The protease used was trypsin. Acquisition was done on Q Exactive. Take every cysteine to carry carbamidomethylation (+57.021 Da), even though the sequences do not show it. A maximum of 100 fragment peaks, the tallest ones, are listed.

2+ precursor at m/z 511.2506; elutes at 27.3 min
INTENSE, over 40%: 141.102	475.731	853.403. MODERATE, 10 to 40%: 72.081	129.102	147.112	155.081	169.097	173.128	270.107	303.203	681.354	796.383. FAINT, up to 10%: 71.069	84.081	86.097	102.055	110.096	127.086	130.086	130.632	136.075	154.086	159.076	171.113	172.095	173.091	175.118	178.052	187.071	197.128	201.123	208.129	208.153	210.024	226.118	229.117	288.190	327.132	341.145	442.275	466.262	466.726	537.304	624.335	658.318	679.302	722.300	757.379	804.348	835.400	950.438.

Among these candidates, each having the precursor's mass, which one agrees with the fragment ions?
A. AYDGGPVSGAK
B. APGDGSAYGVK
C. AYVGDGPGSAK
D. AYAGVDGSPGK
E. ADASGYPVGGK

B: APGDGSAYGVK. Count the b and y ions that match: 3 for A, 12 for B, 3 for C, 2 for D and 3 for E.

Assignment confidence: 0.99
Peak annotations: immonium V 72.081; immonium K-NH3 84.081; internal PG-CO 127.086; y1-H2O 129.102; y1-NH3 130.086; immonium Y 136.075; a2 141.102; y1 147.112; internal PG 155.081; internal SA 159.076; b2 169.097; b3 226.118; internal PGD 270.107; y3 303.203; internal PGDG 327.132; b4 341.145; y4 466.262; y10-H2O^2+ 466.726; y10^2+ 475.731; y5 537.304; y6 624.335; y7 681.354; y8 796.383; y9-H2O 835.400; y9 853.403